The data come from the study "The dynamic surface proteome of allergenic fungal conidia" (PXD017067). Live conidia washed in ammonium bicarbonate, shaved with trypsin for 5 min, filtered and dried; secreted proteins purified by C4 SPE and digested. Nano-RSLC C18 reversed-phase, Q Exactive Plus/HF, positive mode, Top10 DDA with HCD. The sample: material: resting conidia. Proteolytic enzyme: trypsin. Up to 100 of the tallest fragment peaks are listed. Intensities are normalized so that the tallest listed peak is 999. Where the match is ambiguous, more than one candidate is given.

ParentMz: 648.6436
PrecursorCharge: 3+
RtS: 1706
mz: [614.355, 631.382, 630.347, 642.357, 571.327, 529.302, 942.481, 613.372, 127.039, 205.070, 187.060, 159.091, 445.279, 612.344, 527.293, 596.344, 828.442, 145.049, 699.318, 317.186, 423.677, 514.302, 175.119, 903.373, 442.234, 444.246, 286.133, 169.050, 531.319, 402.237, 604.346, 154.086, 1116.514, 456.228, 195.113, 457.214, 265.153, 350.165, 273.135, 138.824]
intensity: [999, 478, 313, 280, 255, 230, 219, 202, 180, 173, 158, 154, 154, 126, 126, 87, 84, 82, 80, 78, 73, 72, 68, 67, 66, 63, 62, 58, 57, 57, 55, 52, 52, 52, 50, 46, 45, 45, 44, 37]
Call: RDANNQM[Oxidation]GVNWAGPIER
Posterior probability: 0.99
PTMs: oxidation on M7
Chemical formula: C80H126N28O27S
Precursor mass error: +1.1 ppm
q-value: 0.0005
Protein match: Glycosyl hydrolase, putative (AFUA_2G00680, Q4WIT8)
Observed mass: 1942.909 Da
Peptide ends: one end was not made by the enzyme
Order not fixed by the main ion series: R1-N4, P14-E16
Explained peaks: [(642.357, "y6"), (571.327, "y5"), (942.481, "y8"), (159.091, "Imm-W"), (828.442, "y7"), (699.318, "b6"), (423.677, "b7^2"), (514.302, "y4"), (175.119, "y1"), (903.373, "b8"), (286.133, "b5^2"), (457.214, "b4"), (350.165, "b6^2")]